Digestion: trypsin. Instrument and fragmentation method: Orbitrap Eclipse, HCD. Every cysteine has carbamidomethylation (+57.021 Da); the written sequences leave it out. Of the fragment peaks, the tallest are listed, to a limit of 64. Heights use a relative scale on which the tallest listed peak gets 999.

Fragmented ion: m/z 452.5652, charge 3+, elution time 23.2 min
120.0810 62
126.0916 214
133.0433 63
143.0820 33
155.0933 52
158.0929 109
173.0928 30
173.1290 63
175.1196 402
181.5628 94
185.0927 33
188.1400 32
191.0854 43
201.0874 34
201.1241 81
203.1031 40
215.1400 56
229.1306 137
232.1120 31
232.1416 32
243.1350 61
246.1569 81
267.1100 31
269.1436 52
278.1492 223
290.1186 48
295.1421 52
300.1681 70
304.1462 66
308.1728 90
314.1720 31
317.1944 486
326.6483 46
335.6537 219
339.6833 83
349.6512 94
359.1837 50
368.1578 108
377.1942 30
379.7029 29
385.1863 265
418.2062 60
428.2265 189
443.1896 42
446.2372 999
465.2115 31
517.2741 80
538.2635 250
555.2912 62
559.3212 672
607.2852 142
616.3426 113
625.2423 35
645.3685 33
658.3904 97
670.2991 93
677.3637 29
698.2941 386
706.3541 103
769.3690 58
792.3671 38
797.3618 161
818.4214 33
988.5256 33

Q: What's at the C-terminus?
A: It is arginine (R).

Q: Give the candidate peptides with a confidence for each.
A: TEHK[Acetyl]CVLEAAR
Probability correct: 0.99
Other candidates: n/a

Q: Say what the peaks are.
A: y4 446.2372; y5 559.3212; y3 317.1944; y1 175.1196; b5 698.2941; b4 538.2635; K(ac)-NH3 immonium 126.0916; y4-H2O 428.2265; b6 797.3618; y2-NH3 229.1306; y1-NH3 158.0929; b3 368.1578; y6 658.3904; b5²⁺ 349.6512; a5 670.2991; int(HK[Acetyl]) 308.1728; y2 246.1569; y3-NH3 300.1681; C(cam) immonium 133.0433; int(LE) 243.1350; a6 769.3690; int(LE-CO) 215.1400; a2 203.1031; int(EA) 201.0874; y7 818.4214; int(AA) 143.0820; y8 988.5256; int(LEA) 314.1720; int(EH) 267.1100; int(EA-CO) 173.0928

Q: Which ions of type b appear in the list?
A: b3, b4, b5 and b6.